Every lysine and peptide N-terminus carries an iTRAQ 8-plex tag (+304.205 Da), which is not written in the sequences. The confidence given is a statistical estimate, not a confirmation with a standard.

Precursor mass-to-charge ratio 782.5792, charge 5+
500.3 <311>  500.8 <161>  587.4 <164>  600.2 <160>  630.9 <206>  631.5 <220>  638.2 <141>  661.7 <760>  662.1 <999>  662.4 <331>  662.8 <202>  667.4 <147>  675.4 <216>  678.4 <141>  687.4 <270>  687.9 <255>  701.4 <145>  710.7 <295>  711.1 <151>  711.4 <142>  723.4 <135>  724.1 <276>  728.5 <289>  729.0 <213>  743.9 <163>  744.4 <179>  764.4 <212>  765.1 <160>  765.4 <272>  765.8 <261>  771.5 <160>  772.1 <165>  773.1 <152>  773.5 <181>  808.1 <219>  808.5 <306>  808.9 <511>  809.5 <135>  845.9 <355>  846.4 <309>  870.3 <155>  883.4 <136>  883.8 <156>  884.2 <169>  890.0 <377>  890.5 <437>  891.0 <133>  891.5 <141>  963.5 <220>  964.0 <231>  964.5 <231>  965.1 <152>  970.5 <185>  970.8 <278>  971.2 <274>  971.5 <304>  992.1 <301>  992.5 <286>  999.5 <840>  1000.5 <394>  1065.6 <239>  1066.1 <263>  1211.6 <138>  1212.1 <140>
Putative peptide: ADNNFNKEQQN[Deamidated]AFYEILNM[Oxidation]PNLNEEQR, probability 15%; alternatively ADN[Deamidated]NFNKEQQNAFYEILNM[Oxidation]PNLNEEQR, probability 10%; alternatively ADNNFNKEQQNAFYEILNM[Oxidation]PNLNEEQR with an M+1 precursor, probability 10%; alternatively ADNN[Deamidated]FNKEQQNAFYEILNM[Oxidation]PNLNEEQR, probability 10%
Observed mass: 3907.860 Da
Fragment matches for the first candidate:
999.5: y8+
1000.5: y8+ M+1
890.0: y14++
500.3: y8++
808.5: y13++
992.5: b12++
1066.1: b13++
963.5: y15++ or b6-NH3+
675.4: y5+
771.5: b8++ or y6-NH3+
701.4: b4-H2O+
1212.1: b15++

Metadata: Taxonomy: Mus musculus. Sample conditions: strain: Ht22; material: cells; extract: PI3K p85 immunoprecipitate; mixed channels: astrocyte conditioned media x3, cell-free media x3, blocking-peptide negative control. Cleavage enzyme: trypsin. Acquisition details: instrument Orbitrap Fusion, fragmentation CID. Fragments were measured at unit resolution, so match them within 0.5 m/z.